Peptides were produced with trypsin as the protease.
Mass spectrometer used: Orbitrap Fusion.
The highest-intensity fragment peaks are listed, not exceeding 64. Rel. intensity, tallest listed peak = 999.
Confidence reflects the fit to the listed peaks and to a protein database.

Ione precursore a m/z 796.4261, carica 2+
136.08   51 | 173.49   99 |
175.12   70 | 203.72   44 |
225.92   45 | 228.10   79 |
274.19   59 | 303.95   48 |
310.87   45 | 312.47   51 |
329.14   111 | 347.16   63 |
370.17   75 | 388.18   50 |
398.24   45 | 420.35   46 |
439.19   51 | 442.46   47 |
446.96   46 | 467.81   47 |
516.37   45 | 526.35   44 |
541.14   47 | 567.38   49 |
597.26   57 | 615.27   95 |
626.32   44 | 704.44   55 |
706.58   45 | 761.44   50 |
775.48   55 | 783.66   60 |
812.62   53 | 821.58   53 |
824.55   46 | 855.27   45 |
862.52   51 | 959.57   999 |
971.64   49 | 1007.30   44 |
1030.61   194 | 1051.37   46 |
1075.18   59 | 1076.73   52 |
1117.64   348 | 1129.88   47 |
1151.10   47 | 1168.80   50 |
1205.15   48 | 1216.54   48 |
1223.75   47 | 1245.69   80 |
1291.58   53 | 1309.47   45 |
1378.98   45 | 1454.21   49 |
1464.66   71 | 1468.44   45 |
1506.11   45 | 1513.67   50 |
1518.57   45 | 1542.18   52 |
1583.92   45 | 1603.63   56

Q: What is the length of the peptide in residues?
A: Its length is 16 residues.

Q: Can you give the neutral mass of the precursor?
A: 1590.838 Da. Working: subtract the proton mass 1.00728 from the m/z, then multiply by 2.

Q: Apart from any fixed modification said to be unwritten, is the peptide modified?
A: The answer is no.

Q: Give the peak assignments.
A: y1 +R = 175.12, y2 +V = 274.19, y6 = 704.44, y7 +A = 775.48, y8 +S = 862.52, y9 +P = 959.57, y10 +A = 1030.61, y11 +S = 1117.64, y12 +Q = 1245.69, b4 = 347.16, b3-H2O = 228.10, b4-H2O = 329.14, b7-H2O = 615.27, internal-SATQ = 388.18

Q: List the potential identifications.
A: SSATQSAPSAGLFLVR
Conf.: high

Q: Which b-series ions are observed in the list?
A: b4.

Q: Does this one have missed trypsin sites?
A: None were missed.

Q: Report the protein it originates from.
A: Protein kinase domain-containing protein (CHLRE_09g400800v5, A0A2K3DCT9), residues 516 to 531.